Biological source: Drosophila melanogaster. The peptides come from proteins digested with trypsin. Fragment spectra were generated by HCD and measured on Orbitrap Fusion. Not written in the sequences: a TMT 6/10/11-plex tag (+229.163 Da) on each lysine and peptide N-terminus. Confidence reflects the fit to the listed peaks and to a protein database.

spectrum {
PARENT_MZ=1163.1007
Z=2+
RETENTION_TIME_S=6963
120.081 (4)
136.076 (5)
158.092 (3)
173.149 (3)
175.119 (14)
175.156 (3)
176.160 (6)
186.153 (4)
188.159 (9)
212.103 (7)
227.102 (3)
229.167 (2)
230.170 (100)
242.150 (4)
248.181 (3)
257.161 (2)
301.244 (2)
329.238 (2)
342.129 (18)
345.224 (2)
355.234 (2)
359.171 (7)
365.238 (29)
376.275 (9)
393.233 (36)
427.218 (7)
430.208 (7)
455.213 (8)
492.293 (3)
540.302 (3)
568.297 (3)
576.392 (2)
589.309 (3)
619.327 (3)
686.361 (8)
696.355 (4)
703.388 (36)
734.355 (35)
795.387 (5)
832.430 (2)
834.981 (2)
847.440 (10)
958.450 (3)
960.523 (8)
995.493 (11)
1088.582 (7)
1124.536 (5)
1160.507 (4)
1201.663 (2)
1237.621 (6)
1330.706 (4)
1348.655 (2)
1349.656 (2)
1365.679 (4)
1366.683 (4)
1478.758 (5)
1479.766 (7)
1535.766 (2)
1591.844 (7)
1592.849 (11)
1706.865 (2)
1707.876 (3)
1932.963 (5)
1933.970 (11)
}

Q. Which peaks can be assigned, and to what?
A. 175.119 -> y1+ +R | 345.224 -> y3+ +AV | 492.293 -> y4+ +F | 703.388 -> y6+ +PN | 832.430 -> y7+ +E | 995.493 -> y8+ +Y | 1124.536 -> y9+ +E | 1237.621 -> y10+ +L | 1365.679 -> y11+ +Q | 1478.758 -> y12+ +L | 1591.844 -> y13+ +I | 1706.865 -> y14+ +D | 1932.963 -> y16+ +PE | 393.233 -> b1+ +Y | 619.327 -> b3+ +PE | 734.355 -> b4+ +D | 847.440 -> b5+ +I | 960.523 -> b6+ +L | 1088.582 -> b7+ +Q | 1201.663 -> b8+ +L | 1330.706 -> b9+ +E | 158.092 -> y1-NH3+ | 257.161 -> y2-NH3+ | 589.309 -> y5-NH3+ | 686.361 -> y6-NH3+ | 1348.655 -> y11-NH3+ | 365.238 -> a1+ | 212.103 -> PN internal | 227.102 -> PE internal | 242.150 -> LQ internal | 342.129 -> PED internal | 355.234 -> ILQ internal | 359.171 -> PNF internal | 430.208 -> PNFA internal | 455.213 -> PEDI internal | 568.297 -> PEDIL internal | 696.355 -> PEDILQ internal | 120.081 -> imm(F) | 136.076 -> imm(Y) | 230.170 -> whole tag | 1349.656 -> y11-NH3+ M+1 | 1366.683 -> y11+ M+1 | 1479.766 -> y12+ M+1 | 1592.849 -> y13+ M+1 | 1707.876 -> y14+ M+1

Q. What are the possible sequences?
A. {"YPEDILQLEYEPNFAVR": "99%"}

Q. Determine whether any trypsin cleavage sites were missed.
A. Missed cleavages: none.

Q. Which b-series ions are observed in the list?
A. b1, b3, b4, b5, b6, b7, b8 and b9.

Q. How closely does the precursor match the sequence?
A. Expected m/z 1163.1019; deviation -1.0 ppm.

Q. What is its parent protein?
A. FI20020p1 (Nt5c, A1Z7V9), residues 147 to 163; number of other genes with the same peptide: 1.